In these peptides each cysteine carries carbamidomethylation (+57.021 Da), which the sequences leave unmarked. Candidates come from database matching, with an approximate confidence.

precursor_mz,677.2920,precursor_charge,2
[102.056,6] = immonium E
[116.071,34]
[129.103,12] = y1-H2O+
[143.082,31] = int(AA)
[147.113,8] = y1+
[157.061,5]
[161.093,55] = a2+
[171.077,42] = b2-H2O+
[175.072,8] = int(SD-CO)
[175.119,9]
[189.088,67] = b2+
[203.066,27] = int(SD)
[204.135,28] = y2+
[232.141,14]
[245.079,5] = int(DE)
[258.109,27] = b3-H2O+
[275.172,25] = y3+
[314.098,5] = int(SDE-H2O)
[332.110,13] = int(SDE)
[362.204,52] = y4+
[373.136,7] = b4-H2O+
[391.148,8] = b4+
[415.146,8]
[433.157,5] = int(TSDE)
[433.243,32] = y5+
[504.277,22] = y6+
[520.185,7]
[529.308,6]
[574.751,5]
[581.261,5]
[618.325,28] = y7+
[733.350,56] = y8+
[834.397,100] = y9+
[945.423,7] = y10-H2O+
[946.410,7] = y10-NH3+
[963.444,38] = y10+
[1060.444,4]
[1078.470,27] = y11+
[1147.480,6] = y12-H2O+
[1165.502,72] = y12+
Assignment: STSDETN[+0.9840]NAASAGK (fairly confident)
Chemical formula: C51H84N16O27 | Monoisotopic mass: 1352.5692 Da | Error: +0.2 ppm | Intensity explained: 90% | Bond coverage: 12 of 13 | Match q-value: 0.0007

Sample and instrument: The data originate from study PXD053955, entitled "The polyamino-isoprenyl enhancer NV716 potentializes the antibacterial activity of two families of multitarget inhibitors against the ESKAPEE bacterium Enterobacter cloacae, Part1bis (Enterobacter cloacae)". Taxon: Enterobacter cloacae. Sample conditions: strain: ATCC 23355; material: cell lysate; extract: streptavidin enrichment of click-labelled proteins. Cleavage enzyme: trypsin. MS used: Q Exactive Plus. Fragment peaks have been charge-reduced to 1+ wherever their charge could be determined.